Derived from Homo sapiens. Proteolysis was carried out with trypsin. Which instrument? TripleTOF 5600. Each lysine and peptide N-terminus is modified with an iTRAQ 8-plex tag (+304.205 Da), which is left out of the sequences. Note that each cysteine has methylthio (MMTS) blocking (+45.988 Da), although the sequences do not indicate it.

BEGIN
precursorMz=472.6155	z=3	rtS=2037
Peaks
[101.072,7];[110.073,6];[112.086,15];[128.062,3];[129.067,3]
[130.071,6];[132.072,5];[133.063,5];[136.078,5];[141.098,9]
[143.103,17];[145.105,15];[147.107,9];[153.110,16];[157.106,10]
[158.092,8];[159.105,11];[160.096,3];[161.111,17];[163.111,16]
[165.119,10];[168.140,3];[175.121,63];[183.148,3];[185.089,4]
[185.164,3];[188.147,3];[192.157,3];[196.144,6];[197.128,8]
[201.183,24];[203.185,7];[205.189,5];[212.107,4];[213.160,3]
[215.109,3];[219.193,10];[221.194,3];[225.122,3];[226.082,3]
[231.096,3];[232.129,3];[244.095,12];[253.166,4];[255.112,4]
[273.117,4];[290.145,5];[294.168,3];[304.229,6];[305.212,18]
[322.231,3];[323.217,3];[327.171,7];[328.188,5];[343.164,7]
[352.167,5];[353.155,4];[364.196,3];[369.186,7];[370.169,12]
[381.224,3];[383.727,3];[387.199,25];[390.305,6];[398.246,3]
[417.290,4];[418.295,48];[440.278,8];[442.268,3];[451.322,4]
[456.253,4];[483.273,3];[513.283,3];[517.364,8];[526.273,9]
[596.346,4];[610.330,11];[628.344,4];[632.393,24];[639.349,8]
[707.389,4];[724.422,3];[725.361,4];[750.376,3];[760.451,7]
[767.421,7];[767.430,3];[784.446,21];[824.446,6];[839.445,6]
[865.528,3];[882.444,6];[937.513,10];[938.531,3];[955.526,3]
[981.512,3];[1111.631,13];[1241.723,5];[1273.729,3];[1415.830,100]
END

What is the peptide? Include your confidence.
IVDQIRPDR (confident)

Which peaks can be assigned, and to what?
101.072 -> imm(Q); 112.086 -> imm(R-NH3); 158.092 -> y1-NH3; 175.121 -> y1; 273.117 -> y2-NH3; 290.145 -> y2; 305.212 -> cleaved tag; 343.164 -> int(VDQ); 369.186 -> y3-H2O; 370.169 -> y3-NH3; 383.727 -> y6-H2O 2+; 387.199 -> y3; 390.305 -> a1; 418.295 -> b1; 517.364 -> b2; 526.273 -> y4-NH3; 632.393 -> b3; 639.349 -> y5-NH3; 760.451 -> b4; 767.421 -> y6-NH3; 784.446 -> y6; 882.444 -> y7-NH3; 981.512 -> y8-NH3; 1241.723 -> b8; 1415.830 -> prec

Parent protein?
Probable ATP-dependent RNA helicase DDX5 (DDX5, P17844), residues 265 to 273; number of other genes with the same peptide: 1.